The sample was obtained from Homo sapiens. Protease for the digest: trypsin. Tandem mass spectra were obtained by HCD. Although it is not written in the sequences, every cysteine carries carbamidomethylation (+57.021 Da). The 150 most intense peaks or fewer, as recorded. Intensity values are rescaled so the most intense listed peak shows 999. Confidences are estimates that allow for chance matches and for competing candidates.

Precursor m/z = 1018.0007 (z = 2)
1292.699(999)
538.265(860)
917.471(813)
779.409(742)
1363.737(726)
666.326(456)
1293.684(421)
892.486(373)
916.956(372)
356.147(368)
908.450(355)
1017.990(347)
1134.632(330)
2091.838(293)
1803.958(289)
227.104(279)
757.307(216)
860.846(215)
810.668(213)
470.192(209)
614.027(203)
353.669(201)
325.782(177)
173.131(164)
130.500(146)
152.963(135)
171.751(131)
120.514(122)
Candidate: MAPEENAGTELLLQSFER (0.90)
Modifications: none; Chemical formula: C87H139N23O31S; Theoretical neutral mass: 2033.9728 Da; Share of listed intensity explained: 60%; Bond coverage: 8 of 17; Protein: Protein-lysine N-methyltransferase EEF2KMT (EEF2KMT, Q96G04); Position in protein: 1-18; Precursor neutral mass: 2033.987 Da; Order not shown by the fragments: M1-A2, P3-N6, G8-T9, E10-L11, S15-R18
Annotation:
* 538.265 = y4
* 666.326 = y5
* 779.409 = y6
* 892.486 = y7
* 1134.632 = y9
* 1292.699 = y11
* 1363.737 = y12
* 916.956 = y16++
* 908.450 = y16-NH3++
* 227.104 = int. PE
* 356.147 = int. PEE
* 470.192 = int. PEEN